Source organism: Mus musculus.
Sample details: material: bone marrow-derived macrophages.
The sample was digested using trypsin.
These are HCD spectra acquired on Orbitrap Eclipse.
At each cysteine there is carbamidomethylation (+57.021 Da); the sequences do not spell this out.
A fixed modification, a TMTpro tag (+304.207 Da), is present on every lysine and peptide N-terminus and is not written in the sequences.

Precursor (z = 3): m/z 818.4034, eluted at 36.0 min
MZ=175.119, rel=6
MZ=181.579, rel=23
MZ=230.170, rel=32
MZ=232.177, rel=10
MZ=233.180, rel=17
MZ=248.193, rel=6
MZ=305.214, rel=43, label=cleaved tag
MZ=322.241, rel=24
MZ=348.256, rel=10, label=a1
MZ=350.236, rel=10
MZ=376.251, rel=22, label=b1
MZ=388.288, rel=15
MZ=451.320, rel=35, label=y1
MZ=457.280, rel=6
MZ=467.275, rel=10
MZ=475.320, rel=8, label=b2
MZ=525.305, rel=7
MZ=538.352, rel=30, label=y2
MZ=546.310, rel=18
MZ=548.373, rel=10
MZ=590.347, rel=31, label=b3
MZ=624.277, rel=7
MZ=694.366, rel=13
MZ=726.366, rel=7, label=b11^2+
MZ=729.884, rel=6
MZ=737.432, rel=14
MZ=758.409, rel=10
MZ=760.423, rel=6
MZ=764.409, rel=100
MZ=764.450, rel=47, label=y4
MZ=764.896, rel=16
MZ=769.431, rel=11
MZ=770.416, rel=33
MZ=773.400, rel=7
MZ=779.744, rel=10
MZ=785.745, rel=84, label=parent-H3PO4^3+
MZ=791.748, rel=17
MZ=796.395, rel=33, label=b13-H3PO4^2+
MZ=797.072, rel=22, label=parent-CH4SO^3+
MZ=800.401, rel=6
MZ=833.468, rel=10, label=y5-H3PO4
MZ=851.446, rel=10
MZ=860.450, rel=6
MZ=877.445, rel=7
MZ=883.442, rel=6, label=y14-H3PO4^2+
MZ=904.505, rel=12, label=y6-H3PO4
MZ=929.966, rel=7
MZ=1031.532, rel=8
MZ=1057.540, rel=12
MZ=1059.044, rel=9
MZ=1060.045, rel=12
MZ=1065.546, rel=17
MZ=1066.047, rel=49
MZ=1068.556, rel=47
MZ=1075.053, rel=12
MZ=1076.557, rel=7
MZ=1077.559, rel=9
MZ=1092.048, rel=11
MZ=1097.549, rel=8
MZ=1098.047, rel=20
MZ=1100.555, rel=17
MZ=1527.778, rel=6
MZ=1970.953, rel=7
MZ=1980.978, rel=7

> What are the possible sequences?
AVDTNRASM[+15.9949]GQAS[+79.9663]PESK
Estimated confidence: 99%